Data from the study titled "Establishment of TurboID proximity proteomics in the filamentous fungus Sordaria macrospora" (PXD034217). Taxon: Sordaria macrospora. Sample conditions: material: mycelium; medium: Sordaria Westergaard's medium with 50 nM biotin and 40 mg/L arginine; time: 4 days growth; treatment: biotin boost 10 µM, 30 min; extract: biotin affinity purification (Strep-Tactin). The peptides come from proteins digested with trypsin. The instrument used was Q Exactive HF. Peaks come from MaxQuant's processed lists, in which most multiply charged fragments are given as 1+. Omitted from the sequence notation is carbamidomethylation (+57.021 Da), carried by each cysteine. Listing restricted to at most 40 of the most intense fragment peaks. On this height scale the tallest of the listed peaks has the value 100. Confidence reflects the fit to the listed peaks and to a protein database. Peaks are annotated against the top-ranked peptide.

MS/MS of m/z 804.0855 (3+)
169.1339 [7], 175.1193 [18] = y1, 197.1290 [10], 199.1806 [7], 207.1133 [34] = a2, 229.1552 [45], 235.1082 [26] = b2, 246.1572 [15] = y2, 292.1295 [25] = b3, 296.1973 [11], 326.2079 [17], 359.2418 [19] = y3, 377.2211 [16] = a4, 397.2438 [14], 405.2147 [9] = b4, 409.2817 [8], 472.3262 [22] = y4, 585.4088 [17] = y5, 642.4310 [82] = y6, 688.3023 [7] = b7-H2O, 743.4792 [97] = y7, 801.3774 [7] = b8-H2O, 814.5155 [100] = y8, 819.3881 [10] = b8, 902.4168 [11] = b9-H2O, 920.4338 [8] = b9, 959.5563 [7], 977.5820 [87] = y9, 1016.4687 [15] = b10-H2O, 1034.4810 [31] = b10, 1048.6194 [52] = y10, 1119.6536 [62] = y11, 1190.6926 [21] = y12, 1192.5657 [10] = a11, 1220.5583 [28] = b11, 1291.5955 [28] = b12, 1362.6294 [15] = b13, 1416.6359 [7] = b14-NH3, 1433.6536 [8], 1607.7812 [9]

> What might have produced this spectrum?
- AYGIEN[Deamidated]GLTNWAAAYATGLLLAR 0.95

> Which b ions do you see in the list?
b2, b3, b4, b8, b9, b10, b11, b12 and b13.

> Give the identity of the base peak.
The m/z 814.5155 peak is y8, meaning the last 8 residues (ATGLLLAR), charge 1+.

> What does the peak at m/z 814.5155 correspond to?
The ion at m/z 814.5155 is y8, corresponding to the last 8 residues (ATGLLLAR), charge 1+.

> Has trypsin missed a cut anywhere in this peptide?
The peptide contains none.